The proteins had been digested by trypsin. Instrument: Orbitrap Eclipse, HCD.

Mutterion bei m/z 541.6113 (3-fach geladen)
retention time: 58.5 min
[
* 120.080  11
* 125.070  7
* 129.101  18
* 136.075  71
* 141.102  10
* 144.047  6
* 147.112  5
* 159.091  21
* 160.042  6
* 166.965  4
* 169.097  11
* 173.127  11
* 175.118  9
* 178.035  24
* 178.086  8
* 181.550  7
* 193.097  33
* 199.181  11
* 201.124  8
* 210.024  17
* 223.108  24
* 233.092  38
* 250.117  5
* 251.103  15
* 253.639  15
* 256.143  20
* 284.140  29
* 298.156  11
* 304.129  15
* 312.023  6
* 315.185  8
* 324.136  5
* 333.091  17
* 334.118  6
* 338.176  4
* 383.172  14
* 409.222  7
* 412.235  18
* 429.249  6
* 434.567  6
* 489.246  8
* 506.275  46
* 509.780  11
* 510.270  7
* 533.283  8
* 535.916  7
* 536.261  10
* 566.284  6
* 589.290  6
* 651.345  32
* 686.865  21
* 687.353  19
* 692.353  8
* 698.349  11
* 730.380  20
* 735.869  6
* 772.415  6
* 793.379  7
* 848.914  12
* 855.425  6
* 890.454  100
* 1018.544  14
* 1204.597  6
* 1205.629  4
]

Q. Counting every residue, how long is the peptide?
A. The peptide has 13 residues.

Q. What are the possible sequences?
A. YSAPWKPTWPAYR (prob. 0.99)

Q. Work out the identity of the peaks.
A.
890.454  y7
136.075  Y immonium
506.275  y4
233.092  b2-H2O
651.345  y10^2
284.140  internal-PW
223.108  a2
686.865  y11^2
159.091  W immonium
256.143  internal-PW-CO
730.380  y12^2
412.235  internal-PWK
251.103  b2
304.129  b3-H2O
253.639  y4^2
1018.544  y8
509.780  y8^2
169.097  internal-AP
141.102  internal-AP-CO
175.118  y1
315.185  internal-WK
692.353  y5
489.246  y4-NH3
409.222  y3
434.567  y10^3